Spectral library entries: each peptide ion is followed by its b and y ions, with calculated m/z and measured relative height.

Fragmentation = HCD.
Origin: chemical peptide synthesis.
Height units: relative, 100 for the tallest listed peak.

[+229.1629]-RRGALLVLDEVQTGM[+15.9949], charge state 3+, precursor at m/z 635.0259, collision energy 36
166.053	53	y(1)
223.075	41	y(2)
324.122	17	y(3)
386.271	1	b(1)
448.803	4	b(6)++
452.181	1	y(4)
498.337	8	b(7)++
542.372	1	b(2)
554.879	7	b(8)++
612.393	100	b(9)++
676.914	61	b(10)++
726.448	22	b(11)++
790.478	24	b(12)++
841.002	2	b(13)++
869.512	4	b(14)++

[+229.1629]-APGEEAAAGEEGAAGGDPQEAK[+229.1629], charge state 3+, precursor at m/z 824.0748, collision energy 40
301.207	35	b(1)
376.276	38	y(1)
398.260	3	b(2)
401.237	19	y(5)++
447.313	50	y(2)
455.282	7	b(3)
576.355	43	y(3)
584.324	22	b(4)
704.414	13	y(4)
713.367	48	b(5)
784.404	50	b(6)
801.467	100	y(5)
855.441	57	b(7)
916.494	4	y(6)
926.478	35	b(8)
973.515	11	y(7)
983.500	17	b(9)
1030.537	25	y(8)
1101.574	11	y(9)
1112.542	8	b(10)
1241.585	4	b(11)
1298.606	3	b(12)
1369.643	5	b(13)

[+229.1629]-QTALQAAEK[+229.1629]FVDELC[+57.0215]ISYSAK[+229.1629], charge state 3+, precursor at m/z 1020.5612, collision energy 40
120.081	19	immonium F
358.229	66	b(1)
376.276	100	y(1)
447.313	39	y(2)
459.276	47	b(2)
530.314	65	b(3)
534.345	62	y(3)
643.398	65	b(4)
697.408	41	y(4)
700.419	29	b(9)++
771.456	52	b(5)
773.953	22	b(10)++
784.440	66	y(5)
823.488	14	b(11)++
842.493	34	b(6)
881.001	61	b(12)++
897.524	34	y(6)
913.530	30	b(7)
945.522	43	b(13)++
1042.573	24	b(8)
1057.555	26	y(7)
1082.080	16	b(15)++
1170.639	14	y(8)
1299.682	15	y(9)

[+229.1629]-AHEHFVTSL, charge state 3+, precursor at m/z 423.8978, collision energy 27
110.071	12	immonium H
132.102	37	y(1)
219.134	23	y(2)
219.637	1	b(2)++
284.158	4	b(3)++
320.182	1	y(3)
352.688	62	b(4)++
426.222	100	b(5)++
438.266	5	b(2)
475.756	48	b(6)++
526.280	12	b(7)++
567.309	10	b(3)
569.796	15	b(8)++
704.368	11	b(4)
851.436	2	b(5)

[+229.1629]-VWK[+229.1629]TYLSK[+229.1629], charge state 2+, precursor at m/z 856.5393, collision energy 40
329.239	62	b(1)
376.276	100	y(1)
463.308	35	y(2)
487.315	15	b(4)++
515.318	20	b(2)
568.847	9	b(5)++
576.392	20	y(3)
692.424	16	y(7)++
739.455	24	y(4)
840.503	36	y(5)
872.576	23	b(3)
973.624	21	b(4)
1136.687	12	b(5)
1197.761	10	y(6)
1383.840	14	y(7)

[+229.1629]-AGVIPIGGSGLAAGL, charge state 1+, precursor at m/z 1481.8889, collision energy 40
189.123	1	y(2)
301.207	18	b(1)
358.229	87	b(2)
457.297	100	b(3)
570.381	28	b(4)
667.434	2	b(5)
780.518	1	b(6)

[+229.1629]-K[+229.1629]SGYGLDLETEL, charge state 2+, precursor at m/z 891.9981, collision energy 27
261.145	2	y(2)
362.192	6	y(3)
491.235	1	y(4)
532.829	9	b(6)++
587.428	6	b(1)
590.342	94	b(7)++
604.319	2	y(5)
646.884	29	b(8)++
674.460	3	b(2)
711.406	100	b(9)++
731.482	2	b(3)
761.930	55	b(10)++
826.451	98	b(11)++
894.545	4	b(4)
951.566	2	b(5)
1064.651	4	b(6)
1179.677	7	b(7)
1292.761	3	b(8)
1421.804	5	b(9)

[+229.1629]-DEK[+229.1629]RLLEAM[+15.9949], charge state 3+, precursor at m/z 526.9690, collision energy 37
166.053	73	y(1)
237.090	36	y(2)
345.197	77	b(1)
416.252	50	b(3)++
474.240	55	b(2)
494.303	18	b(4)++
550.845	14	b(5)++
607.387	23	b(6)++
617.855	23	y(8)++
671.908	100	b(7)++
707.427	45	b(8)++

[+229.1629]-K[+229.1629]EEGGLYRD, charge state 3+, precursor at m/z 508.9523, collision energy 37
134.045	14	y(1)
290.146	4	y(2)
294.218	14	b(1)++
358.739	19	b(2)++
423.260	18	b(3)++
451.771	7	b(4)++
453.209	5	y(3)
480.282	61	b(5)++
536.824	100	b(6)++
618.355	36	b(7)++
623.315	4	y(5)
680.336	25	y(6)
809.379	9	y(7)
938.421	11	y(8)

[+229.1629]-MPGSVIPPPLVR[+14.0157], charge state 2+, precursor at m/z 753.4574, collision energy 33
189.135	24	y(1)
288.203	14	y(2)
346.726	1	y(6)++
361.211	100	b(1)
458.263	2	b(2)
515.285	3	b(3)
573.356	2	y(11)++
595.393	3	y(5)
602.317	6	b(4)
692.445	38	y(6)
701.385	21	b(5)
805.529	8	y(7)
814.469	39	b(6)
904.598	4	y(8)
911.522	2	b(7)
1048.651	3	y(10)
1145.704	59	y(11)

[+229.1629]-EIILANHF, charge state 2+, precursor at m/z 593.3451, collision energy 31
303.145	28	y(2)
359.213	8	b(1)
417.188	6	y(3)
472.297	19	b(2)
488.225	2	y(4)
510.806	20	b(7)++
585.381	32	b(3)
601.309	2	y(5)
698.465	46	b(4)
714.393	1	y(6)
769.502	63	b(5)
827.477	1	y(7)
883.545	100	b(6)

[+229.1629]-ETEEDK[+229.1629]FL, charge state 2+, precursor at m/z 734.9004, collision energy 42
279.170	2	y(2)
359.213	98	b(1)
460.260	35	b(2)
589.303	47	b(3)
595.819	14	b(6)++
636.428	72	y(3)
669.353	5	b(7)++
718.346	29	b(4)
751.455	17	y(4)
833.373	100	b(5)
880.498	13	y(5)
1009.540	6	y(6)
1110.588	10	y(7)